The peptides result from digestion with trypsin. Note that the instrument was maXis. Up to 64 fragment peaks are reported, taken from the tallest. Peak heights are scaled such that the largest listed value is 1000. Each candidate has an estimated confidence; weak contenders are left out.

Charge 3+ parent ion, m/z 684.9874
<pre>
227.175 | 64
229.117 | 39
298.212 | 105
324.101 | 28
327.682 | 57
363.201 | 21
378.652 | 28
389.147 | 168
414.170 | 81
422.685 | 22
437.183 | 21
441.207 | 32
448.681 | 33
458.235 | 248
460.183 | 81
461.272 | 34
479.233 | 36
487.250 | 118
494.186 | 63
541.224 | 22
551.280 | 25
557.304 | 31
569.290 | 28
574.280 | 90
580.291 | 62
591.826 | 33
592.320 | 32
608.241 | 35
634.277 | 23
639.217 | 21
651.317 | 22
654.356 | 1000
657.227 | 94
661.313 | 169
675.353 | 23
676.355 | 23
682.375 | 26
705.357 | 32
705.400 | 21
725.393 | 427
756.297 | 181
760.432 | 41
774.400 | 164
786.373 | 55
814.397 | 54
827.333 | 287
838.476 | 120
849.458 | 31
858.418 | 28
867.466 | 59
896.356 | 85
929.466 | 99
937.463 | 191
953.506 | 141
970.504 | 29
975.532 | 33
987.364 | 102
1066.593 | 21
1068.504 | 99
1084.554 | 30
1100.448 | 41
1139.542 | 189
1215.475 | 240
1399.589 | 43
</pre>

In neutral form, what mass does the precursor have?
Computed: 2051.940 Da. Method: (m/z − 1.00728) × 3.

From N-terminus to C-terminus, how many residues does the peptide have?
It contains 19 residues.

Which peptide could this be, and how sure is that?
HEMSGDVAC[+57.0215]LDIAPVPEGR
Confidence in the match: 99%
Also possible: none found

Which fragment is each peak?
654.356  y6
725.393  y7
827.333  b8
458.235  y4
1215.475  b11
756.297  b7
389.147  int. C[+57.0215]LD
953.506  y9
838.476  y8
987.364  b9
657.227  b6
460.183  int. AC[+57.0215]LD
414.170  b8++
494.186  b9++
327.682  y6++
1399.589  b13
1100.448  b10
229.117  int. LD
608.241  b11++
441.207  y4-NH3
557.304  y5
378.652  b7++
1066.593  y10
363.201  y7++
639.217  b6-H2O

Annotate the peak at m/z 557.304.
The ion y5 gives the peak at m/z 557.304; it corresponds to the last 5 residues (VPEGR), charge 1+.

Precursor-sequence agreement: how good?
Calculated m/z: 684.9874; error: 0.0 ppm.

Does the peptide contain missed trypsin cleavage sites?
Missed cleavages: none.

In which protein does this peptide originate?
Spliceosome-associated protein 130 A (SAP130A, P0DKL4), residues 578 to 596; the same sequence is also encoded elsewhere (other genes: 2).